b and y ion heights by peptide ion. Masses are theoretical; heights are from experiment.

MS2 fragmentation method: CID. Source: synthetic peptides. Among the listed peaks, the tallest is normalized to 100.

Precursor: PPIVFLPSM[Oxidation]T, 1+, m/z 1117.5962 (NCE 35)
* 407.265	15 "b4"
* 451.186	3 "y4"
* 554.334	100 "b5"
* 564.270	52 "y5"
* 667.418	16 "b6"
* 711.338	59 "y6"
* 764.471	1 "b7"
* 810.407	11 "y7"
* 851.503	1 "b8"
* 923.491	6 "y8"
* 998.538	3 "b9"
* 1020.543	9 "y9"

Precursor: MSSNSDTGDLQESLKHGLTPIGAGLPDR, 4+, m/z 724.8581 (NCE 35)
* 219.080	2 "b2"
* 387.199	19 "y3"
* 420.155	2 "b4"
* 498.777	8 "y10^2"
* 500.283	7 "y4"
* 507.187	2 "b5"
* 555.319	1 "y11^2"
* 557.304	20 "y5"
* 583.830	1 "y12^2"
* 622.214	4 "b6"
* 628.341	8 "y6"
* 630.346	3 "y18^3"
* 634.295	2 "b18^3"
* 652.359	2 "y13^2"
* 668.041	14 "y19^3"
* 685.363	42 "y7"
* 700.328	5 "b20^3"
* 706.383	7 "y20^3"
* 716.407	32 "y14^2"
* 738.023	4 "b21^3"
* 757.030	5 "b22^3"
* 759.073	20 "y22^3"
* 772.949	1 "y15^2"
* 780.709	14 "b23^3"
* 797.357	22 "b15^2"
* 798.447	9 "y8"
* 799.717	9 "b24^3"
* 816.465	4 "y16^2"
* 826.426	25 "y24^3"
* 837.411	10 "b25^3"
* 864.440	32 "y25^3"
* 865.886	7 "b16^2"
* 880.986	7 "y17^2"
* 893.451	100 "y26^3"
* 894.397	76 "b17^2"
* 895.500	24 "y9"
* 922.462	76 "y27^3"
* 945.016	4 "y18^2"
* 950.939	8 "b18^2"
* 996.547	4 "y10"
* 1001.558	29 "y19^2"
* 1106.531	3 "b21^2"
* 1135.042	3 "b22^2"
* 1199.071	4 "b24^2"

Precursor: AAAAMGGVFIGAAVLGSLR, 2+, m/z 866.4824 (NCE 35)
* 285.156	6 "b4"
* 288.203	2 "y2"
* 375.235	14 "y3"
* 416.196	17 "b5"
* 432.257	29 "y4"
* 473.218	3 "b6"
* 530.239	5 "b7"
* 545.341	29 "y5"
* 552.332	1 "y11^2"
* 601.866	4 "y12^2"
* 629.308	23 "b8"
* 630.377	10 "y13^2"
* 644.409	22 "y6"
* 658.888	4 "y14^2"
* 715.446	21 "y7"
* 724.408	6 "y15^2"
* 759.927	11 "y16^2"
* 776.376	27 "b9"
* 786.483	28 "y8"
* 795.445	4 "y17^2"
* 830.964	6 "y18^2"
* 843.505	100 "y9"
* 889.460	33 "b10"
* 946.482	17 "b11"
* 956.589	36 "y10"
* 1017.519	12 "b12"
* 1088.556	16 "b13"
* 1103.657	66 "y11"
* 1187.624	16 "b14"
* 1202.726	10 "y12"
* 1259.747	12 "y13"
* 1300.708	17 "b15"
* 1316.769	25 "y14"
* 1357.730	10 "b16"
* 1444.762	5 "b17"
* 1447.809	4 "y15"

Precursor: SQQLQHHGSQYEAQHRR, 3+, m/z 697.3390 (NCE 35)
* 216.098	5 "b2"
* 334.191	11 "y5^2"
* 344.156	10 "b3"
* 398.712	1 "y6^2"
* 457.241	9 "b4"
* 480.244	1 "y7^2"
* 544.273	1 "y8^2"
* 566.268	1 "b10^2"
* 585.299	3 "b5"
* 587.789	3 "y9^2"
* 616.300	46 "y10^2"
* 647.800	2 "b11^2"
* 667.375	5 "y5"
* 684.829	44 "y11^2"
* 712.321	2 "b12^2"
* 722.358	9 "b6"
* 747.840	2 "b13^2"
* 753.359	100 "y12^2"
* 796.417	1 "y6"
* 811.869	2 "b14^2"
* 817.388	55 "y13^2"
* 859.417	9 "b7"
* 873.930	69 "y14^2"
* 916.438	1 "b8"
* 937.959	67 "y15^2"
* 958.449	18 "b16^2"
* 959.481	5 "y7"
* 1423.635	2 "b12"

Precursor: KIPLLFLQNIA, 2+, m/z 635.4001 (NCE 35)
* 203.139	1 "y2"
* 242.186	4 "b2"
* 317.182	2 "y3"
* 413.283	1 "b7^2"
* 445.241	5 "y4"
* 452.323	5 "b4"
* 477.313	5 "b8^2"
* 534.334	40 "b9^2"
* 558.325	9 "y5"
* 565.407	21 "b5"
* 590.876	100 "b10^2"
* 705.393	12 "y6"
* 712.476	11 "b6"
* 818.477	4 "y7"
* 825.560	8 "b7"
* 953.618	6 "b8"
* 1028.614	22 "y9"
* 1067.661	9 "b9"

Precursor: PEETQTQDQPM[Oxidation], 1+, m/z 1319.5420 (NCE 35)
* 585.251	10 "b5"
* 634.250	5 "y5"
* 686.299	3 "b6"
* 735.298	8 "y6"
* 814.358	19 "b7"
* 929.385	55 "b8"
* 964.404	2 "y8"
* 1057.443	100 "b9"
* 1093.447	2 "y9"
* 1154.496	3 "b10"

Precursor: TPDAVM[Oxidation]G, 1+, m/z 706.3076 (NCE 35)
* 223.075	7 "y2"
* 314.135	8 "b3"
* 322.143	11 "y3"
* 385.172	28 "b4"
* 393.180	4 "y4"
* 484.240	100 "b5"
* 508.207	6 "y5"
* 605.260	11 "y6"
* 631.276	35 "b6"

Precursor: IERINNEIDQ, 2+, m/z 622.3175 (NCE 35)
* 243.134	7 "b2"
* 262.103	63 "y2"
* 370.706	2 "b6^2"
* 375.187	15 "y3"
* 399.235	15 "b3"
* 435.227	5 "b7^2"
* 491.769	19 "b8^2"
* 501.254	3 "y8^2"
* 504.230	14 "y4"
* 512.319	17 "b4"
* 549.283	39 "b9^2"
* 565.775	15 "y9^2"
* 732.316	5 "y6"
* 740.405	14 "b6"
* 845.400	8 "y7"
* 869.448	27 "b7"
* 982.532	100 "b8"
* 1001.501	3 "y8"
* 1097.559	46 "b9"

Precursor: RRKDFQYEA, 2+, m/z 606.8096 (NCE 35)
* 278.669	6 "b4^2"
* 313.210	7 "b2"
* 352.204	2 "b5^2"
* 382.161	10 "y3"
* 416.233	11 "b6^2"
* 441.304	14 "b3"
* 497.764	15 "b7^2"
* 510.219	2 "y4"
* 528.759	2 "y8^2"
* 556.331	55 "b4"
* 562.286	100 "b8^2"
* 657.288	14 "y5"
* 703.400	3 "b5"
* 772.315	1 "y6"
* 900.410	5 "y7"
* 1056.511	2 "y8"